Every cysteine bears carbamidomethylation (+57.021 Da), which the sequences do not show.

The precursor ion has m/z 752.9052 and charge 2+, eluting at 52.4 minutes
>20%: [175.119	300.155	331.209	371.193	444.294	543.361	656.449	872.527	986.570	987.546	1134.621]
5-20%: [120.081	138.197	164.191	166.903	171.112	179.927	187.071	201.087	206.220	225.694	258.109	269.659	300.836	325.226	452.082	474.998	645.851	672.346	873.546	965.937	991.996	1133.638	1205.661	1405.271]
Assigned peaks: y1 +R at 175.119, y3 +GV at 331.209, y4 +I at 444.294, y5 +V at 543.361, y6 +L at 656.449, y8 +SQ(+0.98) at 872.527, y9 +D at 987.546, y10 +F at 1134.621, y11 +A at 1205.661, b2 +LG at 171.112, b3 +E at 300.155, b4 +A at 371.193, internal GE at 187.071, internal EA at 201.087, internal GEA at 258.109, imm(F) at 120.081
Call: LGEAFDSQ(+0.98)LVIGVR 99%
Mods: deamidation on Q8; Molecular formula: C67H109N17O22; Mass error: +1.7 ppm; Matched intensity: 75%; Bonds covered: 10 of 13; Residues whose order the peaks leave open: L1-G2, S7-Q8, G12-V13

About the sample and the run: Species: Homo sapiens. Enzymatic digestion was performed using trypsin. The data were collected using HCD fragmentation.